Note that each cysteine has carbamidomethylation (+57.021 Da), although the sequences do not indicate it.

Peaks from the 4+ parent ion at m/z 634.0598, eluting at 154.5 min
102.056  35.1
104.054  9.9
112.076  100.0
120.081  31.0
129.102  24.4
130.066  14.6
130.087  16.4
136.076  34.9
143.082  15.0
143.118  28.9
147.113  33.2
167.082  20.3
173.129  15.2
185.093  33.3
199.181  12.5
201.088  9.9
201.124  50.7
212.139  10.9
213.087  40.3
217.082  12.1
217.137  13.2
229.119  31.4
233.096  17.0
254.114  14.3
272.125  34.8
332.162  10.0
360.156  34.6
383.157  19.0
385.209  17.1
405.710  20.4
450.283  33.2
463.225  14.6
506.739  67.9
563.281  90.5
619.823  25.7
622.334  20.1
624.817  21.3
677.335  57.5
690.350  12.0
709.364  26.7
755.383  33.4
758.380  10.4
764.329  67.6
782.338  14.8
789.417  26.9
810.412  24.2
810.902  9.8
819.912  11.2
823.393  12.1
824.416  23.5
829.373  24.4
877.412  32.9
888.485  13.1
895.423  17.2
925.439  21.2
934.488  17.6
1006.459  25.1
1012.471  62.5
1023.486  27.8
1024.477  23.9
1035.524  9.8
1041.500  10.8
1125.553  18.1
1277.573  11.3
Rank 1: [Acetyl]-EMYKTDLEKDIISDTSGDFRK
Confidence in the match: 99%
Close rivals: -
Modified residues: acetylation on the N-terminus | Molecular formula: C109H173N27O40S | Error: +1.9 ppm | Bonds covered: 10 of 20 | Observed mass: 2532.210 Da | Residues whose order the peaks leave open: E1-K9, G17-D18, F19-R20
Peak annotations: E immonium at 102.056, M immonium at 104.054, F immonium at 120.081, y1-18 at 129.102, y1-17 at 130.087, Y immonium at 136.076, y1 at 147.113, y7^2 at 405.710, y3 at 450.283, y8^2 at 463.225, y9^2 at 506.739, y10^2 at 563.281, y11^2 at 619.823, y5 at 622.334, y12^2 at 677.335, y6 at 709.364, y7 at 810.412, y8 at 925.439, y9 at 1012.471, y10 at 1125.553, b10-18 at 1277.573

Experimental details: The material is from Homo sapiens. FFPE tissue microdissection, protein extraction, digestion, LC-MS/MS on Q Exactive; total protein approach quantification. Experimental condition: material: colorectal tissue, microdissected cells (FFPE); clinical group: adenoma. The digesting enzyme was trypsin. Spectra were acquired by HCD fragmentation.